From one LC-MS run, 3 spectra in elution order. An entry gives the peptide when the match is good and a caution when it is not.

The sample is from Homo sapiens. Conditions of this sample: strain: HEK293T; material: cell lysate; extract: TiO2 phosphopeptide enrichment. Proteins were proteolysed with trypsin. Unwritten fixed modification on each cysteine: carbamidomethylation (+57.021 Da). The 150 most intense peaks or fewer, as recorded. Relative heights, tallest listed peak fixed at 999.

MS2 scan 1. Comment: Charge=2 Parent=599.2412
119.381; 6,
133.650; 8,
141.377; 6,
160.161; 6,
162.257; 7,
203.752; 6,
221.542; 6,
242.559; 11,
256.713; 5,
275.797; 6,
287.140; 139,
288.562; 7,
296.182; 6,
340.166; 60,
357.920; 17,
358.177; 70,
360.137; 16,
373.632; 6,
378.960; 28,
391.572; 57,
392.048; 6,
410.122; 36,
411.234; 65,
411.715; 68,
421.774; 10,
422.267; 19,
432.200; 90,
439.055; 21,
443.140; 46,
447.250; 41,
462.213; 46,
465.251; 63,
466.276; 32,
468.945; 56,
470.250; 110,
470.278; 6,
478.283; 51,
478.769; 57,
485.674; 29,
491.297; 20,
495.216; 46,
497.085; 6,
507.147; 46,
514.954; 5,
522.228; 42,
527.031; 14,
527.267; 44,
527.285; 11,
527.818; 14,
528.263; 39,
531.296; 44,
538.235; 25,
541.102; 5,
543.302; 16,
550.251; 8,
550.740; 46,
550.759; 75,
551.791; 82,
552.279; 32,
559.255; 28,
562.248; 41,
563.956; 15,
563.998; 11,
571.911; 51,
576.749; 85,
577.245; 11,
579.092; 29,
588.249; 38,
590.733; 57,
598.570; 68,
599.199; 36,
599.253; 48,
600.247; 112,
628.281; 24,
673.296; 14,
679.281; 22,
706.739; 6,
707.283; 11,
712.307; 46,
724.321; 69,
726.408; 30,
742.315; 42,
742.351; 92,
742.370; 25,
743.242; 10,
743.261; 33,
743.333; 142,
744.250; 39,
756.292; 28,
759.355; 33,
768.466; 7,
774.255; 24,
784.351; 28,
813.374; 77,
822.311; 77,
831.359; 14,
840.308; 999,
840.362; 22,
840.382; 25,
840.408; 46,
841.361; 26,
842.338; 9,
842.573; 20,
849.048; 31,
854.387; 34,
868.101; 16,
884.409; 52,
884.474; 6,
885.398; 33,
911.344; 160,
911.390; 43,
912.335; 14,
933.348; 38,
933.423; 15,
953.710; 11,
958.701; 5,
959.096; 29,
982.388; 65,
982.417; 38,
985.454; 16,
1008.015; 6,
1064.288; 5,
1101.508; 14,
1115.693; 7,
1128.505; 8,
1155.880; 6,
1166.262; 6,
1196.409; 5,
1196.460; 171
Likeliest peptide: SQAAPGSS[Phospho]PCR [0.70]; else SQAAPGS[Phospho]SPCR [0.25]
Same sequence; the site is what is uncertain.
Neutral mass: 1196.468 Da
Peaks accounted for for the leading candidate: y3 at 432.200, y6 at 743.261, y7 at 840.308, y8 at 911.344, y9 at 982.388, b3 at 287.140, b4 at 358.177, y5-H3PO4 at 588.249, y7-H2O at 822.311, y8-H3PO4 at 813.374, y9-H3PO4 at 884.409, b4-H2O at 340.166, b6-NH3 at 495.216, parent-H3PO4++ at 550.251, parent-NH3++ at 590.733

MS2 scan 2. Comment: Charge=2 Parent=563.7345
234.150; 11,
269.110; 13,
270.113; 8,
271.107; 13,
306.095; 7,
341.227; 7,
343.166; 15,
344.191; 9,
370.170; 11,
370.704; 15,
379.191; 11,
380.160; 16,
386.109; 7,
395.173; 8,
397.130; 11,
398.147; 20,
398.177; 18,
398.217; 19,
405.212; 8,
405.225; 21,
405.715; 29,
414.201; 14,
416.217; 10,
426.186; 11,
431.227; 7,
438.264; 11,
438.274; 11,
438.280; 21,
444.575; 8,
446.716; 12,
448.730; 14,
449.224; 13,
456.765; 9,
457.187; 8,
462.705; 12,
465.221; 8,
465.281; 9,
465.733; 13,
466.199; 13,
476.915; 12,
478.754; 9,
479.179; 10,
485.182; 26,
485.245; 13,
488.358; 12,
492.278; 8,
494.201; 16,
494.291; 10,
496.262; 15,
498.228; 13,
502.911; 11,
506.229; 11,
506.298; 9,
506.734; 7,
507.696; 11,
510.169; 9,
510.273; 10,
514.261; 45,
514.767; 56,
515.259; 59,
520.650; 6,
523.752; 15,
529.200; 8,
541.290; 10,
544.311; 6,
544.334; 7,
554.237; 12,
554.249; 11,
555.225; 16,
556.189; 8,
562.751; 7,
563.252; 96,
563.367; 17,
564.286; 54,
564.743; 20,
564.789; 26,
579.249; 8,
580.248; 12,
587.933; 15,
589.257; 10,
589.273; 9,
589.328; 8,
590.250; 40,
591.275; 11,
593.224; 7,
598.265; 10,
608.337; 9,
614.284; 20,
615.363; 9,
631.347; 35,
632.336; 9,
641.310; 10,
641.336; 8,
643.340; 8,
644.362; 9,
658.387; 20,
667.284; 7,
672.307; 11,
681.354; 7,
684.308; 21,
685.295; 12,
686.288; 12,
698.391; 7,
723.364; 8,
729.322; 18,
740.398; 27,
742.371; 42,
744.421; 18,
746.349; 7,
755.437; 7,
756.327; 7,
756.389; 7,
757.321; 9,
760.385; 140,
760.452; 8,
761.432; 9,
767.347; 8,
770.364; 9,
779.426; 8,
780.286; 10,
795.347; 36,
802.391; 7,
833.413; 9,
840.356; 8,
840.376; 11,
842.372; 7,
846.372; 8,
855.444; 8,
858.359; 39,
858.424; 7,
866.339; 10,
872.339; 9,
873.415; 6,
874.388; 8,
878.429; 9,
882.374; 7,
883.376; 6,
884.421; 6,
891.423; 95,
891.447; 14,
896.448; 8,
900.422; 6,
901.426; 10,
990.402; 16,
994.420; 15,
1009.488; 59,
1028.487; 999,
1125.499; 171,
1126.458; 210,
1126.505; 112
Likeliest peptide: HMESLSQS[Phospho]K [0.70]; else HMESLS[Phospho]QSK [0.25]
Same sequence; the site is what is uncertain.
Neutral mass: 1125.454 Da
Peaks accounted for for the leading candidate: y4 at 529.200, y6 at 729.322, y7 at 858.359, b2 at 269.110, b3 at 398.147, b4 at 485.182, b5 at 598.265, b6 at 685.295, y3-H3PO4 at 344.191, y4-H3PO4 at 431.227, y5-H3PO4 at 544.311, y6-H3PO4 at 631.347, y7-H3PO4 at 760.385, y7-H2O at 840.356, y8-H3PO4 at 891.423, b5-H2O at 580.248, b6-H2O at 667.284, b7-H2O at 795.347, b7-H2O++ at 398.177, b8-H3PO4 at 882.374, a4 at 457.187, parent-NH3++ at 555.225, parent at 1126.458, b8-H3PO4 isotope at 883.376

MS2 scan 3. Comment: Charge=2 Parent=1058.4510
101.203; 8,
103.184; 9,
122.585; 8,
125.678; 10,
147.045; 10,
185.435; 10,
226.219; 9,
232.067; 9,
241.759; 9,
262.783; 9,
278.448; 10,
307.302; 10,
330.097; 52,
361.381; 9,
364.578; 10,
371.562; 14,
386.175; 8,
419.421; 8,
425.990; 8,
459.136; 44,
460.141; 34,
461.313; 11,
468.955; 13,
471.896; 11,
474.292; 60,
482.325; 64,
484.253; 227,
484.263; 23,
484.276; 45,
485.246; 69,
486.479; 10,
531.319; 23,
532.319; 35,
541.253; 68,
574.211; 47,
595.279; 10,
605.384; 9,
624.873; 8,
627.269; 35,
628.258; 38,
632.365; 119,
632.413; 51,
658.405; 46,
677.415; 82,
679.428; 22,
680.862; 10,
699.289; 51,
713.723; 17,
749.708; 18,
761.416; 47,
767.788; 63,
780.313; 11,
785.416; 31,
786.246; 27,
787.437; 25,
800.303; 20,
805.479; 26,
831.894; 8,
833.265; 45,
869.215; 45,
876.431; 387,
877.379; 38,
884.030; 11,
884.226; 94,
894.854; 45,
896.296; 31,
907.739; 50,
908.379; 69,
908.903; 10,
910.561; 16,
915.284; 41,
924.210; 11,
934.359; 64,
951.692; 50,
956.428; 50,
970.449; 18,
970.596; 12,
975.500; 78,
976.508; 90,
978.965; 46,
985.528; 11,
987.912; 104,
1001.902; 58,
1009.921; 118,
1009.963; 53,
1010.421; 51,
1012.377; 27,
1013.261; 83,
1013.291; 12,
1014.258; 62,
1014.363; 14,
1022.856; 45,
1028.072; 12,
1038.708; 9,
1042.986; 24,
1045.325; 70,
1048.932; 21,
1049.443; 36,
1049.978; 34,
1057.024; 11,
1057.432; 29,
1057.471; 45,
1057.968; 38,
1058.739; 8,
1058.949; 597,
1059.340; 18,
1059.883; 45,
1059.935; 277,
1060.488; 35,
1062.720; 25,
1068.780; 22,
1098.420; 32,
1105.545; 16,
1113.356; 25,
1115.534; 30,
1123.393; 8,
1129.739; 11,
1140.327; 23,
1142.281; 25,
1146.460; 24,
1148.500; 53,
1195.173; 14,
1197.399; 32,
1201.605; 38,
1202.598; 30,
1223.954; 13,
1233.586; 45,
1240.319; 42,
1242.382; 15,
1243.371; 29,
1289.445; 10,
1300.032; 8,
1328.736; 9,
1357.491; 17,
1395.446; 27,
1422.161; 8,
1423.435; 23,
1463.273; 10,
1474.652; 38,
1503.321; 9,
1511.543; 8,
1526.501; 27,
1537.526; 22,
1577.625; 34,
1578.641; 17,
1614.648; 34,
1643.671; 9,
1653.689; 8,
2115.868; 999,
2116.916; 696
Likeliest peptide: S[Phospho]CSSSPTQSEISTSLPPDR [0.35]; else SCSSS[Phospho]PTQSEISTSLPPDR [0.30]; else SCSS[Phospho]SPTQSEISTSLPPDR [0.10]; else SCSSSPT[Phospho]QSEISTSLPPDR [0.05]; else none of these [0.20]
Same sequence; the site is what is uncertain.
Neutral mass: 2114.887 Da
Peaks accounted for for the leading candidate: y4 at 484.253, y7 at 785.416, y9 at 985.528, y11 at 1201.605, b8 at 915.284, y9-H2O++ at 484.263, b10-H2O at 1113.356, b11-H3PO4 at 1146.460, b15-H2O at 1614.648, parent-H2O++ at 1049.443